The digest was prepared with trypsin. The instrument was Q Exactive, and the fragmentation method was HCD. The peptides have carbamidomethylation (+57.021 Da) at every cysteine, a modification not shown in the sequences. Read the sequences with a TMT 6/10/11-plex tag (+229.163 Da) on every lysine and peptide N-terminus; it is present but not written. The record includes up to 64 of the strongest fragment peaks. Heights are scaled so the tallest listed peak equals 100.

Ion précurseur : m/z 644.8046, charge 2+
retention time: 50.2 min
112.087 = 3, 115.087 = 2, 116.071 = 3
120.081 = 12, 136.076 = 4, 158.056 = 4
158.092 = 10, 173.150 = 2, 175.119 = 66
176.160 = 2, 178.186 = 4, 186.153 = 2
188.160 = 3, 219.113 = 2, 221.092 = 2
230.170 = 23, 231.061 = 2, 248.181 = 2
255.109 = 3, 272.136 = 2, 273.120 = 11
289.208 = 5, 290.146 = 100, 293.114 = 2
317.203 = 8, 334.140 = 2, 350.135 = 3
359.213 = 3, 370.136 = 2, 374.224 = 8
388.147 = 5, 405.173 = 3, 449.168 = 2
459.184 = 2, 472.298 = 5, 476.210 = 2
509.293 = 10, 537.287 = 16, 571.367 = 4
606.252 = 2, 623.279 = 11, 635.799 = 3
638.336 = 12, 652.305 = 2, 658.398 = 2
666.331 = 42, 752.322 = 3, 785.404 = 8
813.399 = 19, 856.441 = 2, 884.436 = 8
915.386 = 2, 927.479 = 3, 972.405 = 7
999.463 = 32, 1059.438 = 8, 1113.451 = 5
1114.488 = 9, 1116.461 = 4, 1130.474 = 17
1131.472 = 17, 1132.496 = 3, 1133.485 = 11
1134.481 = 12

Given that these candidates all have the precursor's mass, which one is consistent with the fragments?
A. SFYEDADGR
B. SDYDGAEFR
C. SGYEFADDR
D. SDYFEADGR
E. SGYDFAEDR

C, SGYEFADDR.

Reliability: firm, 99%
Fragment annotation:
* 112.09 = imm. R-NH3
* 120.08 = imm. F
* 136.08 = imm. Y
* 158.09 = y1-NH3
* 175.12 = y1
* 219.11 = int(FA)
* 221.09 = int(GY)
* 230.17 = cleaved tag
* 231.06 = int(DD)
* 272.14 = y2-H2O
* 273.12 = y2-NH3
* 289.21 = a1
* 290.15 = y2
* 293.11 = int(YE)
* 317.20 = b1
* 334.14 = int(FAD)
* 350.14 = int(GYE)
* 374.22 = b2
* 388.15 = y3-NH3
* 405.17 = y3
* 449.17 = int(FADD)
* 459.18 = y4-NH3
* 476.21 = y4
* 509.29 = a3
* 537.29 = b3
* 606.25 = y5-NH3
* 623.28 = y5
* 635.80 = precursor-H2O 2+
* 638.34 = a4
* 666.33 = b4
* 752.32 = y6
* 785.40 = a5
* 813.40 = b5
* 856.44 = a6
* 884.44 = b6
* 915.39 = y7
* 972.41 = y8
* 999.46 = b7
* 1114.49 = b8